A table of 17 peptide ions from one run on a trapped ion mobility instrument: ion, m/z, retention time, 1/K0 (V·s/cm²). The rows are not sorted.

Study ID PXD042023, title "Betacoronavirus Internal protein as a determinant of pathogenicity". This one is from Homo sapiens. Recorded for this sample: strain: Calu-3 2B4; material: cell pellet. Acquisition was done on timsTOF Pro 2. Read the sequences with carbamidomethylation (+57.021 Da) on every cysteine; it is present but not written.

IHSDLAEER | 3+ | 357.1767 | 11.4 min | 0.689
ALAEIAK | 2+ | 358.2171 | 15.7 min | 0.753
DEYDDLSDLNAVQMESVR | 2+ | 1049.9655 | 44.0 min | 1.202
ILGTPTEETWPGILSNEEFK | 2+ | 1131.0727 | 48.7 min | 1.258
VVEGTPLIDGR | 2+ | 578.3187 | 27.6 min | 0.906
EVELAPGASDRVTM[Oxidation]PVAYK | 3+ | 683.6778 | 33.0 min | 0.870
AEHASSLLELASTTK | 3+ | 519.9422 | 31.7 min | 0.808
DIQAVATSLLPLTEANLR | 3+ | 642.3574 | 52.9 min | 0.930
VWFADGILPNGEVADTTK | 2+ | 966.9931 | 46.6 min | 1.198
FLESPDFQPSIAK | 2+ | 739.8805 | 38.8 min | 1.006
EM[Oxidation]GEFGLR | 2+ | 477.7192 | 22.4 min | 0.807
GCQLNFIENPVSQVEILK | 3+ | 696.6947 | 48.5 min | 0.969
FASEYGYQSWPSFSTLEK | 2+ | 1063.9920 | 45.3 min | 1.201
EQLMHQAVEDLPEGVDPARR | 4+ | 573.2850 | 33.6 min | 0.876
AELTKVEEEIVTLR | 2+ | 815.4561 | 40.5 min | 1.138
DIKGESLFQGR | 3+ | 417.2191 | 26.4 min | 0.738
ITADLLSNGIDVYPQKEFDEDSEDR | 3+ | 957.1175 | 43.9 min | 1.032